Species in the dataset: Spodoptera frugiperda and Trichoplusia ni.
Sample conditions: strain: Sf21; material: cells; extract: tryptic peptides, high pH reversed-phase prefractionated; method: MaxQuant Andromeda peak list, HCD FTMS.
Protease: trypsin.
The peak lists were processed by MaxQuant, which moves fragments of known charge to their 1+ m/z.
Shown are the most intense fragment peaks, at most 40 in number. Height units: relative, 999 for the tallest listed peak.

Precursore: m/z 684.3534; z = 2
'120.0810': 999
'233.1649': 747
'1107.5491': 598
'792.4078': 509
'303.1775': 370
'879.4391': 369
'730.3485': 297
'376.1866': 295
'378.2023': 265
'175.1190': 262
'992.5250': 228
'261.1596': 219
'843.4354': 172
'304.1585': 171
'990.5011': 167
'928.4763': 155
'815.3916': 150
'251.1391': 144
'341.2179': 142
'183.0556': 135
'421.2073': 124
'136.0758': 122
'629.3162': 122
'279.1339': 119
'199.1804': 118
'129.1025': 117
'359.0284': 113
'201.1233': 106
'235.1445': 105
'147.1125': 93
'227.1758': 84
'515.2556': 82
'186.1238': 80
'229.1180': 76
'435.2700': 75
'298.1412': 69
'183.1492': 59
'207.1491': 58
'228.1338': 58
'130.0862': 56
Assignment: FIDLSPMELFR [0.99]
Mods: none
Monoisotopic mass: 1366.6955 Da
Mass error: -2.4 ppm
Explained intensity: 54%
Bonds covered: 6 of 10
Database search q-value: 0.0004
From protein: Chromatin-remodeling ATPase INO80 (LOC118278060, A0A9R0DZ71)
Stretches of unproven order: F1-I2, P6-E8, L9-F10
Assigned peaks:
120.08: imm F
233.16: a2
1107.55: y9
792.41: y6
879.44: y7
376.19: b3
175.12: y1
992.53: y8
261.16: b2
201.12: internal LS
229.12: internal ID
435.27: y3